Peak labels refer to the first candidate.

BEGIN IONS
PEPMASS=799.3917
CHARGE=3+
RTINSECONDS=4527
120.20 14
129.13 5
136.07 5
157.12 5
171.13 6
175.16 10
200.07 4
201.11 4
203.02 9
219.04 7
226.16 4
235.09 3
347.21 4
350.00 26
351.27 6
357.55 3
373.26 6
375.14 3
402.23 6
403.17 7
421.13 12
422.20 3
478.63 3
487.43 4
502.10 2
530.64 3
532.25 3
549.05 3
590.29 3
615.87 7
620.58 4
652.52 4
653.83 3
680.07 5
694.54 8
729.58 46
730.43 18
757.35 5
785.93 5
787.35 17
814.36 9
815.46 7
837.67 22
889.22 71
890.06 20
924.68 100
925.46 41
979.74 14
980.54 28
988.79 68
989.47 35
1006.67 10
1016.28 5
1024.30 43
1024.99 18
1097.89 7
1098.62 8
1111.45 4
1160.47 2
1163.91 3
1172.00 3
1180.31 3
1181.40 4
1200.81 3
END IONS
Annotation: 175.16: y1, 373.26: y3, 757.35: y7, 814.36: y8, 615.87: y11++, 729.58: y14++, 787.35: y15++, 837.67: y16++, 889.22: y17++, 924.68: y18++, 988.79: y19++, 1024.30: y20++, 203.02: b2, 350.00: b3, 421.13: b4, 549.05: b5, 1111.45: b22++, 157.12: y1-H2O, 979.74: y19-H2O++, 403.17: b4-H2O, 532.25: b5-NH3, 120.20: immonium F, 422.20: b4 isotope
Best candidate: SDFAQACTDAGVRFIGPSAEVVR
Assignment confidence: 99%
Runners-up: none in contention
PTMs: none | Monoisotopic mass: 2395.1590 Da | Backbone bonds with an ion: 13 of 22 | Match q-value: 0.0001 | From protein: Pyruvate carboxylase (pc.L, A0A974D4L2) | Position in protein: 125-147 | Precursor neutral mass: 2395.153 Da | Stretches of unproven order: S1-D2, A10-V12, R13-I15, P17-E20

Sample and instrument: Organism of origin: Xenopus laevis. The peptides result from digestion with trypsin. Instrument: Orbitrap Fusion (fragmentation by HCD). MS2 resolution: low (0.5 m/z tolerance).